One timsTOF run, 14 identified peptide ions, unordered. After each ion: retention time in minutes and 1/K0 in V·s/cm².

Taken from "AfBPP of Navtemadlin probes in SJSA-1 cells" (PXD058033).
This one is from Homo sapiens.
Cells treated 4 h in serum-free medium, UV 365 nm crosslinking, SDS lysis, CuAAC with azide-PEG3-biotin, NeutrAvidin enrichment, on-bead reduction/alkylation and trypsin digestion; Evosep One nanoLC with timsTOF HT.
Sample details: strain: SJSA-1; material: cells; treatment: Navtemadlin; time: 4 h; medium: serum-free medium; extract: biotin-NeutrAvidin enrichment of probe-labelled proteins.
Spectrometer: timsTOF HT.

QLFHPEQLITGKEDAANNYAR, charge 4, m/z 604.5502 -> 1/K0 0.928, RT 11.9 min
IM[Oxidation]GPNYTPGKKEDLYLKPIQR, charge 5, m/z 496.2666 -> 1/K0 0.897, RT 9.3 min
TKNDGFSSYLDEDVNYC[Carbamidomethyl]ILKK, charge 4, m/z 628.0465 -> 1/K0 0.915, RT 14.3 min
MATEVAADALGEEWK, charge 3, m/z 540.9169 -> 1/K0 0.914, RT 14.3 min
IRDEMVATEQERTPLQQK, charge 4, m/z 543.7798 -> 1/K0 0.874, RT 7.5 min
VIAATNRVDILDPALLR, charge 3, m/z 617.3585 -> 1/K0 0.891, RT 16.4 min
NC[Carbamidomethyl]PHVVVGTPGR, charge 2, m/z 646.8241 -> 1/K0 0.934, RT 5.5 min
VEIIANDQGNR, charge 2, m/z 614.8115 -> 1/K0 0.924, RT 6.1 min
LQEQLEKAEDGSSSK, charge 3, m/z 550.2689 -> 1/K0 0.869, RT 4.8 min
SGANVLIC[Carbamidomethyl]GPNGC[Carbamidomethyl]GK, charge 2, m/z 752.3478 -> 1/K0 1.015, RT 8.0 min
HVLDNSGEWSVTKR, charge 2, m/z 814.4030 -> 1/K0 1.117, RT 7.7 min
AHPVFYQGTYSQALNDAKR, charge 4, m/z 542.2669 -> 1/K0 0.886, RT 9.3 min
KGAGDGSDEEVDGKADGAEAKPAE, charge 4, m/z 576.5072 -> 1/K0 0.900, RT 3.8 min
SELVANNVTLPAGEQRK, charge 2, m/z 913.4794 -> 1/K0 1.173, RT 8.2 min